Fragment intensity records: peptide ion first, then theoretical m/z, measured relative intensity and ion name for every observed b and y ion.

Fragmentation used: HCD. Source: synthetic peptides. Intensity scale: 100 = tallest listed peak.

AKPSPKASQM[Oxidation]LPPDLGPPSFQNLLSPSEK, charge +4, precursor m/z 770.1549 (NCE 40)
Mz=147.113 | rel=32 | ion=y1
Mz=200.139 | rel=39 | ion=b2
Mz=276.155 | rel=13 | ion=y2
Mz=297.192 | rel=5 | ion=b3
Mz=299.171 | rel=7 | ion=b9(3+)
Mz=348.183 | rel=2 | ion=b10(3+)
Mz=363.187 | rel=20 | ion=y3
Mz=384.224 | rel=3 | ion=b4
Mz=460.240 | rel=100 | ion=y4
Mz=521.771 | rel=5 | ion=b10(2+)
Mz=547.272 | rel=63 | ion=y5
Mz=578.313 | rel=10 | ion=b11(2+)
Mz=626.840 | rel=4 | ion=b12(2+)
Mz=660.356 | rel=29 | ion=y6
Mz=675.366 | rel=6 | ion=b13(2+)
Mz=680.409 | rel=3 | ion=b7
Mz=688.359 | rel=6 | ion=b20(3+)
Mz=722.378 | rel=14 | ion=y13(2+)
Mz=732.879 | rel=10 | ion=b14(2+)
Mz=773.440 | rel=13 | ion=y7
Mz=789.421 | rel=3 | ion=b15(2+)
Mz=817.932 | rel=11 | ion=b16(2+)
Mz=866.448 | rel=3 | ion=y24(3+)
Mz=866.459 | rel=3 | ion=b17(2+)
Mz=887.483 | rel=16 | ion=y8
Mz=958.501 | rel=4 | ion=b19(2+)
Mz=1015.542 | rel=6 | ion=y9
Mz=1155.619 | rel=16 | ion=b11
Mz=1162.610 | rel=6 | ion=y10
Mz=1249.642 | rel=5 | ion=y11
Mz=1346.695 | rel=11 | ion=y12
Mz=1347.694 | rel=8 | ion=y25(2+)

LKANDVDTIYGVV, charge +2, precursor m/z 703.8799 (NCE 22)
Mz=118.086 | rel=13 | ion=y1
Mz=217.155 | rel=30 | ion=y2
Mz=242.186 | rel=9 | ion=b2
Mz=274.176 | rel=22 | ion=y3
Mz=313.223 | rel=1 | ion=b3
Mz=427.266 | rel=3 | ion=b4
Mz=429.222 | rel=3 | ion=b8(2+)
Mz=437.239 | rel=40 | ion=y4
Mz=485.764 | rel=4 | ion=b9(2+)
Mz=542.293 | rel=6 | ion=b5
Mz=550.324 | rel=5 | ion=y5
Mz=567.295 | rel=10 | ion=b10(2+)
Mz=595.806 | rel=97 | ion=b11(2+)
Mz=641.362 | rel=18 | ion=b6
Mz=645.340 | rel=100 | ion=b12(2+)
Mz=651.371 | rel=3 | ion=y6
Mz=756.389 | rel=9 | ion=b7
Mz=766.398 | rel=3 | ion=y7
Mz=857.436 | rel=10 | ion=b8
Mz=865.467 | rel=1 | ion=y8
Mz=970.520 | rel=55 | ion=b9
Mz=1094.536 | rel=1 | ion=y10
Mz=1133.584 | rel=41 | ion=b10
Mz=1165.573 | rel=2 | ion=y11
Mz=1190.605 | rel=97 | ion=b11
Mz=1289.674 | rel=11 | ion=b12

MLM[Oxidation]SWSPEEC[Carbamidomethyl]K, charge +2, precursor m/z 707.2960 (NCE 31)
Mz=147.113 | rel=11 | ion=y1
Mz=245.132 | rel=25 | ion=b2
Mz=307.143 | rel=34 | ion=y2
Mz=392.167 | rel=29 | ion=b3
Mz=436.186 | rel=13 | ion=y3
Mz=479.199 | rel=3 | ion=b4
Mz=565.229 | rel=4 | ion=y4
Mz=585.234 | rel=4 | ion=y9(2+)
Mz=662.281 | rel=100 | ion=y5
Mz=749.313 | rel=77 | ion=y6
Mz=935.393 | rel=30 | ion=y7
Mz=1022.425 | rel=70 | ion=y8
Mz=1169.460 | rel=22 | ion=y9

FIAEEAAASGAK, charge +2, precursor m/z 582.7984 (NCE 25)
Mz=147.113 | rel=1 | ion=y1
Mz=218.150 | rel=1 | ion=y2
Mz=261.160 | rel=35 | ion=b2
Mz=275.171 | rel=1 | ion=y3
Mz=332.197 | rel=8 | ion=b3
Mz=352.682 | rel=1 | ion=y8(2+)
Mz=362.203 | rel=3 | ion=y4
Mz=417.204 | rel=1 | ion=y9(2+)
Mz=433.241 | rel=5 | ion=y5
Mz=452.722 | rel=3 | ion=y10(2+)
Mz=461.239 | rel=4 | ion=b4
Mz=504.278 | rel=6 | ion=y6
Mz=509.264 | rel=3 | ion=y11(2+)
Mz=575.315 | rel=11 | ion=y7
Mz=590.282 | rel=2 | ion=b5
Mz=661.319 | rel=1 | ion=b6
Mz=704.357 | rel=15 | ion=y8
Mz=732.356 | rel=1 | ion=b7
Mz=803.393 | rel=1 | ion=b8
Mz=833.400 | rel=18 | ion=y9
Mz=890.425 | rel=1 | ion=b9
Mz=904.437 | rel=100 | ion=y10
Mz=1017.521 | rel=3 | ion=y11

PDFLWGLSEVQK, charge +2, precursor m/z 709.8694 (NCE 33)
Mz=147.113 | rel=35 | ion=y1
Mz=213.087 | rel=85 | ion=b2
Mz=275.171 | rel=13 | ion=y2
Mz=360.155 | rel=100 | ion=b3
Mz=374.240 | rel=16 | ion=y3
Mz=473.239 | rel=23 | ion=b4
Mz=503.282 | rel=8 | ion=y4
Mz=590.314 | rel=19 | ion=y5
Mz=659.319 | rel=10 | ion=b5
Mz=703.398 | rel=12 | ion=y6
Mz=760.420 | rel=62 | ion=y7
Mz=829.424 | rel=8 | ion=b7
Mz=946.499 | rel=58 | ion=y8
Mz=1059.583 | rel=15 | ion=y9
Mz=1206.652 | rel=12 | ion=y10
Mz=1321.679 | rel=7 | ion=y11

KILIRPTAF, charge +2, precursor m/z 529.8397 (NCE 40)
Mz=166.086 | rel=26 | ion=y1
Mz=237.123 | rel=2 | ion=y2
Mz=242.186 | rel=5 | ion=b2
Mz=338.171 | rel=2 | ion=y3
Mz=355.270 | rel=3 | ion=b3
Mz=435.224 | rel=13 | ion=y4
Mz=447.300 | rel=1 | ion=b8(2+)
Mz=468.354 | rel=2 | ion=b4
Mz=591.325 | rel=9 | ion=y5
Mz=704.409 | rel=24 | ion=y6
Mz=817.493 | rel=100 | ion=y7
Mz=822.556 | rel=1 | ion=b7
Mz=893.593 | rel=1 | ion=b8
Mz=930.577 | rel=46 | ion=y8

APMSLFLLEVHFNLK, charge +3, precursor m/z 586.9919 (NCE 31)
Mz=147.113 | rel=62 | ion=y1
Mz=169.097 | rel=65 | ion=b2
Mz=260.197 | rel=12 | ion=y2
Mz=261.158 | rel=51 | ion=y4(2+)
Mz=374.240 | rel=40 | ion=y3
Mz=500.285 | rel=44 | ion=y8(2+)
Mz=521.308 | rel=62 | ion=y4
Mz=556.827 | rel=14 | ion=y9(2+)
Mz=630.361 | rel=64 | ion=y10(2+)
Mz=658.367 | rel=63 | ion=y5
Mz=686.903 | rel=23 | ion=y11(2+)
Mz=730.419 | rel=98 | ion=y12(2+)
Mz=757.436 | rel=79 | ion=y6
Mz=795.939 | rel=62 | ion=y13(2+)
Mz=886.478 | rel=100 | ion=y7
Mz=999.562 | rel=99 | ion=y8
Mz=1112.646 | rel=72 | ion=y9

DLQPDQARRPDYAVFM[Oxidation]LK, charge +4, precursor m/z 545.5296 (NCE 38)
Mz=147.113 | rel=100 | ion=y1
Mz=229.118 | rel=71 | ion=b2
Mz=260.197 | rel=53 | ion=y2
Mz=277.654 | rel=4 | ion=y4(2+)
Mz=357.177 | rel=9 | ion=b3
Mz=407.232 | rel=14 | ion=y3
Mz=509.583 | rel=10 | ion=b13(3+)
Mz=537.621 | rel=30 | ion=y13(3+)
Mz=550.278 | rel=7 | ion=y9(2+)
Mz=554.301 | rel=21 | ion=y4
Mz=569.257 | rel=3 | ion=b5
Mz=575.963 | rel=7 | ion=y14(3+)
Mz=608.314 | rel=84 | ion=y15(3+)
Mz=651.000 | rel=23 | ion=y16(3+)
Mz=653.369 | rel=7 | ion=y5
Mz=678.335 | rel=5 | ion=b17(3+)
Mz=763.871 | rel=16 | ion=b13(2+)
Mz=768.352 | rel=5 | ion=b7
Mz=863.441 | rel=6 | ion=y14(2+)
Mz=887.470 | rel=13 | ion=y7

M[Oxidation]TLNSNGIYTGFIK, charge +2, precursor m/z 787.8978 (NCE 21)
Mz=147.113 | rel=16 | ion=y1
Mz=249.090 | rel=88 | ion=b2
Mz=260.197 | rel=18 | ion=y2
Mz=362.174 | rel=37 | ion=b3
Mz=464.287 | rel=27 | ion=y4
Mz=476.217 | rel=33 | ion=b4
Mz=563.249 | rel=15 | ion=b5
Mz=565.334 | rel=31 | ion=y5
Mz=663.856 | rel=33 | ion=y12(2+)
Mz=728.398 | rel=58 | ion=y6
Mz=898.503 | rel=49 | ion=y8
Mz=1012.546 | rel=39 | ion=y9
Mz=1099.578 | rel=63 | ion=y10
Mz=1111.509 | rel=12 | ion=b10
Mz=1213.621 | rel=100 | ion=y11
Mz=1315.599 | rel=10 | ion=b12
Mz=1326.705 | rel=38 | ion=y12

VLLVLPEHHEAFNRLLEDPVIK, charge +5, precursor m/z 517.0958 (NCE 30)
Mz=147.113 | rel=12 | ion=y1
Mz=213.160 | rel=48 | ion=b2
Mz=228.663 | rel=2 | ion=y4(2+)
Mz=260.197 | rel=13 | ion=y2
Mz=326.244 | rel=26 | ion=b3
Mz=425.312 | rel=6 | ion=b4
Mz=456.318 | rel=38 | ion=y4
Mz=560.974 | rel=3 | ion=y14(3+)
Mz=571.345 | rel=2 | ion=y5
Mz=606.660 | rel=10 | ion=y15(3+)
Mz=649.674 | rel=4 | ion=y16(3+)
Mz=682.025 | rel=100 | ion=y17(3+)
Mz=707.906 | rel=6 | ion=y12(2+)
Mz=709.385 | rel=2 | ion=b18(3+)
Mz=719.720 | rel=45 | ion=y18(3+)
Mz=752.743 | rel=14 | ion=y19(3+)
Mz=772.428 | rel=8 | ion=y13(2+)
Mz=790.437 | rel=3 | ion=y20(3+)
Mz=840.957 | rel=11 | ion=y14(2+)
Mz=909.487 | rel=4 | ion=y15(2+)
Mz=1022.534 | rel=8 | ion=y17(2+)

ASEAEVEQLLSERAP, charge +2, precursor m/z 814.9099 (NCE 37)
Mz=116.071 | rel=16 | ion=y1
Mz=159.076 | rel=23 | ion=b2
Mz=187.108 | rel=9 | ion=y2
Mz=288.119 | rel=58 | ion=b3
Mz=343.209 | rel=46 | ion=y3
Mz=359.156 | rel=29 | ion=b4
Mz=472.251 | rel=24 | ion=y4
Mz=488.199 | rel=23 | ion=b5
Mz=559.283 | rel=100 | ion=y5
Mz=571.314 | rel=2 | ion=y10(2+)
Mz=587.267 | rel=9 | ion=b6
Mz=672.367 | rel=74 | ion=y6
Mz=716.310 | rel=5 | ion=b7
Mz=785.452 | rel=52 | ion=y7
Mz=844.368 | rel=2 | ion=b8
Mz=913.510 | rel=60 | ion=y8
Mz=957.452 | rel=4 | ion=b9
Mz=1042.553 | rel=98 | ion=y9
Mz=1141.621 | rel=61 | ion=y10
Mz=1270.664 | rel=28 | ion=y11
Mz=1341.701 | rel=19 | ion=y12
Mz=1442.712 | rel=4 | ion=b13
Mz=1470.743 | rel=3 | ion=y13

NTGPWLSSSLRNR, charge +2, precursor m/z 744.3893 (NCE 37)
Mz=175.119 | rel=100 | ion=y1
Mz=216.098 | rel=61 | ion=b2
Mz=289.162 | rel=16 | ion=y2
Mz=466.767 | rel=12 | ion=y8(2+)
Mz=600.312 | rel=14 | ion=b11(2+)
Mz=608.333 | rel=52 | ion=y10(2+)
Mz=636.844 | rel=83 | ion=y11(2+)
Mz=645.379 | rel=12 | ion=y5
Mz=687.368 | rel=28 | ion=y12(2+)
Mz=732.411 | rel=12 | ion=y6
Mz=819.443 | rel=47 | ion=y7
Mz=932.527 | rel=21 | ion=y8
Mz=1118.607 | rel=11 | ion=y9
Mz=1215.659 | rel=17 | ion=y10